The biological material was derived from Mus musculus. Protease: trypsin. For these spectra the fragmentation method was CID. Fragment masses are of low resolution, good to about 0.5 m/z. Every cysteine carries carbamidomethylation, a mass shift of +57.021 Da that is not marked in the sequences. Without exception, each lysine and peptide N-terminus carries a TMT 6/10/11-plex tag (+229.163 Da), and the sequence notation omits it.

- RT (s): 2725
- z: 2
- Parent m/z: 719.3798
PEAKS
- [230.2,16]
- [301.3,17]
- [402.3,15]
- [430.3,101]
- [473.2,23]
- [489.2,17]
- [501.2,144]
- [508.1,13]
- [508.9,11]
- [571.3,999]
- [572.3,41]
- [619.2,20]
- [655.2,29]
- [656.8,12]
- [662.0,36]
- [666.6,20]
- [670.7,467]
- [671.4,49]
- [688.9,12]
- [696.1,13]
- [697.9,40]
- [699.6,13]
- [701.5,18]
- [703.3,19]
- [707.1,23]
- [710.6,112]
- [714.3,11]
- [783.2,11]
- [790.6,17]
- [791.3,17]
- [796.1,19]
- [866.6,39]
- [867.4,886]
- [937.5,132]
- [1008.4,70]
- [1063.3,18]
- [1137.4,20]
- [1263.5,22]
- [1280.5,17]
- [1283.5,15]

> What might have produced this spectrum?
AEAPGPDPVAER
Assignment confidence: near certain

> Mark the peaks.
571.3 y5, 937.5 y9, 1008.4 y10 +A, 1137.4 y11 +E, 430.3 b2 +AE, 501.2 b3 +A, 655.2 b5 +PG, 867.4 b7 +PD, 1263.5 b11, 473.2 a3, 710.6 precursor-H2O²⁺, 572.3 y5 iso1

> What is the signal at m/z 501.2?
m/z 501.2 = b3; the first 3 residues (AEA), charge 1+.

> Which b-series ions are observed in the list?
b2, b3, b5, b7 and b11.

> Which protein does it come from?
Anoctamin-8 (Ano8, Q6PB70), residues 927 to 938.